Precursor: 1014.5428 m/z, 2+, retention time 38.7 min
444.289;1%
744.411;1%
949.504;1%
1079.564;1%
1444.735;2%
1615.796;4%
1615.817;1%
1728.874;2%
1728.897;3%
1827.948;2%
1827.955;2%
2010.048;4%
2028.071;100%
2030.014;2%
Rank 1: SLVLGGGHEVTYAHYLGVR
Confidence: 90%
Not ruled out: none found
Calculated mass: 2027.0589 Da; Precursor error: +6.0 ppm; Cleavages seen: 7 of 18; Protein: Formimidoylglutamase (hutG, A0A3M7TMR4); Protein positions: 115-133; Order not shown by the fragments: S1-L2, H8-V10, T11-A13, H14-Y15, L16-R19
Identified fragments: y4 at 444.289, y6 at 744.411, b10 at 949.504, y9 at 1079.564, y12 at 1444.735, y15 at 1615.796, y16 at 1728.874, y17 at 1827.948, parent at 2028.071

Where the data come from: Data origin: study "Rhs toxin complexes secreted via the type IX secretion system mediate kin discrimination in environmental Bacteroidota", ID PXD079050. The sample comes from Chryseobacterium nematophagum. Sample details: material: culture supernatant (secreted proteins); genotype: wild type; time: overnight culture; extract: TCA precipitation. The digest was prepared with trypsin. MS used: timsTOF HT.